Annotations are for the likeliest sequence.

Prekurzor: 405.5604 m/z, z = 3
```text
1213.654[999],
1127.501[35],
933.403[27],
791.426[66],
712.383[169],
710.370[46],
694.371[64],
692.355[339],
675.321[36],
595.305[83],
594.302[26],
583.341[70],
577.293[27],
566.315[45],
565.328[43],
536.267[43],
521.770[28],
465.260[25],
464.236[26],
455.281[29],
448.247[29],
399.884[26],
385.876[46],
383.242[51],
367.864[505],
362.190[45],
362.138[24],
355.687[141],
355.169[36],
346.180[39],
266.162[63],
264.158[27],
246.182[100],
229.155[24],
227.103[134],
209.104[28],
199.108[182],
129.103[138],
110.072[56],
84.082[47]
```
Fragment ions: b7++ = 464.24 | prec-NH3+++ = 399.88
Match: RLREENERL
Match confidence: possible, 60%
Alternative assignments: none in contention

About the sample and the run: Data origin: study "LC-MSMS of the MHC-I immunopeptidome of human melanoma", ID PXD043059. Sample organism: Homo sapiens. Was there a digestion step? No, the peptides were measured without protease treatment. MS used: orbitrap.